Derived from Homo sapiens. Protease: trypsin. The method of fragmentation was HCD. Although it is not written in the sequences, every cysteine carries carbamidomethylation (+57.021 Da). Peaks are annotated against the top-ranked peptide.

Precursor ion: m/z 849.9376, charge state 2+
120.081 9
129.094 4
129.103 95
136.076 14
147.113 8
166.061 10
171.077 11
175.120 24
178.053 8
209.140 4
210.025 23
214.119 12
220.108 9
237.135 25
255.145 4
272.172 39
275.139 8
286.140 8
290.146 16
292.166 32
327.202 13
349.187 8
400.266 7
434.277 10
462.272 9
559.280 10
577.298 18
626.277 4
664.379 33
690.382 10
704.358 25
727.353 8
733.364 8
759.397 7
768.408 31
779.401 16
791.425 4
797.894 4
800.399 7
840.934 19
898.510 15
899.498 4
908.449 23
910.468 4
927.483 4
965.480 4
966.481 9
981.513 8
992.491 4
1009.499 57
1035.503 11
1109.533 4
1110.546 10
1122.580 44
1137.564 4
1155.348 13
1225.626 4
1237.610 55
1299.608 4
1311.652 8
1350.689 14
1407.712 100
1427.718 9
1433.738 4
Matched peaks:
y1 +R 175.12
y2 +P 272.17
y3 +K 400.27
y5 +TY 664.38
y6 +D 779.40
y7 +E 908.45
y8 +T 1009.50
y9 +L 1122.58
y10 +N[Deamidated] 1237.61
y11 +L 1350.69
y12 +G 1407.71
y12^2 704.36
y13^2 +K 768.41
b2 +YK 292.17
b3 +G 349.19
b4 +L 462.27
b5 +N[Deamidated] 577.30
b6 +L 690.38
b7 +T 791.43
b9 +ED 1035.50
b11 +TY 1299.61
b12 +K 1427.72
y2-NH3 255.15
y13-H2O^2 759.40
b2-NH3 275.14
a4 434.28
parent-H2O^2 840.93
int(GLN[Deamidated]) 286.14
Y immonium 136.08
Candidate peptides:
1) YKGLN[Deamidated]LTEDTYKPR, confident
Chemical formula: C76H119N19O25; Precursor mass error: -1.1 ppm; Intensity explained: 63%; Bond coverage: 12 of 13; Organism: Homo sapiens; Neutral mass: 1697.861 Da; Order taken from the database: T10-Y11